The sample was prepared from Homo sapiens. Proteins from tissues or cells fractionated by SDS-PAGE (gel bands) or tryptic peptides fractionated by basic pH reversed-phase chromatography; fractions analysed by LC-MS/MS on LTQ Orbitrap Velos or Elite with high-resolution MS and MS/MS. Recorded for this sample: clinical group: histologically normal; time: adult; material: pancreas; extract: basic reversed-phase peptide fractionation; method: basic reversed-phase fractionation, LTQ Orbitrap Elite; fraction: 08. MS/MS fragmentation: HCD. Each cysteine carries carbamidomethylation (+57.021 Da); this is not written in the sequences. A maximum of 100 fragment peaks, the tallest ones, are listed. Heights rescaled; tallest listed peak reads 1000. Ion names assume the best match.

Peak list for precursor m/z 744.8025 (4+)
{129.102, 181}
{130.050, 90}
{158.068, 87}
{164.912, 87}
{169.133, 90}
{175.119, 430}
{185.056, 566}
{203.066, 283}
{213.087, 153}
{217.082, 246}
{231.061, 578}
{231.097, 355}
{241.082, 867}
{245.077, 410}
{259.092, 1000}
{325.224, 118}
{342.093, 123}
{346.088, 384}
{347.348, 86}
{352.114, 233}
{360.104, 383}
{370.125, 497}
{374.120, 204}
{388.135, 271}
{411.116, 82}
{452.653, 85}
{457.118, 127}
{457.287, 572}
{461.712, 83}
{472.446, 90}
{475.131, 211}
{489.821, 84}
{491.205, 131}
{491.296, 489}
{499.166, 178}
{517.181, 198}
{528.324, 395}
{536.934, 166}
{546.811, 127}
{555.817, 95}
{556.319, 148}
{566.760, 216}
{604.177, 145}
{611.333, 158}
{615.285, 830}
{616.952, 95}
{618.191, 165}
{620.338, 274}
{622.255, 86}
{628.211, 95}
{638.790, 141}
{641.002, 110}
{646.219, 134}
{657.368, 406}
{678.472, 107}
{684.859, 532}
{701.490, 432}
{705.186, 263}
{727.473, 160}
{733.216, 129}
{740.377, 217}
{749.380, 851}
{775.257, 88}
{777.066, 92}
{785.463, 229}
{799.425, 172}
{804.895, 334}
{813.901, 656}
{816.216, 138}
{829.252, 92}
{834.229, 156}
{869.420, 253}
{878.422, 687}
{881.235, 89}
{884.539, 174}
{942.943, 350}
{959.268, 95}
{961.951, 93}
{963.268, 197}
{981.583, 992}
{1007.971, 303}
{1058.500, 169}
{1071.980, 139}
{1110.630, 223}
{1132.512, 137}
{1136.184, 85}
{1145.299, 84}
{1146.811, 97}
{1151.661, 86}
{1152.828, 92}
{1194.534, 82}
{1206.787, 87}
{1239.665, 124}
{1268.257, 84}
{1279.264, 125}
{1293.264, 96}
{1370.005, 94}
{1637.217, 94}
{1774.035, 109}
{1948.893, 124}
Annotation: 175.119 (y1) | 203.066 (a2) | 217.082 (int DE-CO) | 231.061 (b2) | 231.097 (int EE-CO) | 241.082 (int EE-H2O) | 245.077 (int DE) | 259.092 (int EE) | 325.224 (int PVK) | 342.093 (int DDE-H2O) | 346.088 (b3) | 360.104 (int DDE) | 370.125 (int EEE-H2O) | 374.120 (int DEE) | 388.135 (int EEE) | 457.118 (b4-H2O) | 457.287 (y4) | 475.131 (b4) | 491.296 (y9 2+) | 517.181 (int EEEE) | 528.324 (y5) | 546.811 (y10-H2O 2+) | 555.817 (y10 2+) | 611.333 (y11-H2O 2+) | 620.338 (y11 2+) | 657.368 (y6) | 684.859 (y12 2+) | 705.186 (b6) | 740.377 (y13-H2O 2+) | 749.380 (y13 2+) | 785.463 (y7) | 804.895 (y14-H2O 2+) | 813.901 (y14 2+) | 816.216 (b7-H2O) | 834.229 (b7) | 869.420 (y15-H2O 2+) | 878.422 (y15 2+) | 884.539 (y8) | 942.943 (y16 2+) | 963.268 (b8) | 981.583 (y9) | 1071.980 (y18 2+) | 1110.630 (y10) | 1239.665 (y11)
Potential peptides: {"DDDEDDEEEEEEEEEEPVKEAPGKR": 0.99}
Mods: none; Mass error: +0.3 ppm; Precursor neutral mass: 2975.181 Da; Residues whose order the peaks leave open: P22-K24